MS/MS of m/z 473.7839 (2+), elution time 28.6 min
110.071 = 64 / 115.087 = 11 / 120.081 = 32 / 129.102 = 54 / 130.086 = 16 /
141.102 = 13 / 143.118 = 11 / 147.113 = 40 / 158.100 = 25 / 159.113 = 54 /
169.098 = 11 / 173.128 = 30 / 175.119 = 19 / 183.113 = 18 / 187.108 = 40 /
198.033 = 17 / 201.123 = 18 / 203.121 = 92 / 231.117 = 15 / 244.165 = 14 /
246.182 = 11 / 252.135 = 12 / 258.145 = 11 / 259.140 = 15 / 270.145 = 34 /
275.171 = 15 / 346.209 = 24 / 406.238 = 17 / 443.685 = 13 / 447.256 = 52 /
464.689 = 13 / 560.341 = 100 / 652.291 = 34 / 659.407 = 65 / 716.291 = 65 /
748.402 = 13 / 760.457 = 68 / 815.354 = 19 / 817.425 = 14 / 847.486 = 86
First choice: VSTVLTAQK, 0.99
PTMs: none; Calculated mass: 945.5495 Da; Precursor error: +4.0 ppm; Matched intensity: 58%; Cleavages seen: 8 of 8; Measured neutral mass: 945.553 Da
Ions assigned:
129.102: y1-H2O
130.086: y1-NH3
147.113: y1
159.113: a2
169.098: b2-H2O
173.128: internal TV-CO
183.113: internal TV-H2O
187.108: b2
201.123: internal TV
258.145: y2-NH3
270.145: b3-H2O
275.171: y2
346.209: y3
447.256: y4
560.341: y5
659.407: y6
760.457: y7
847.486: y8

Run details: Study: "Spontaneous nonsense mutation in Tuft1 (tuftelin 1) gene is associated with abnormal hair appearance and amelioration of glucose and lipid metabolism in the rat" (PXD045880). Sample organism: Rattus norvegicus. Recorded for this sample: strain: BXH6 recombinant inbred; material: liver; genotype: wild type. Cleavage enzyme: trypsin. Recorded with HCD fragmentation (instrument: Orbitrap Exploris 480).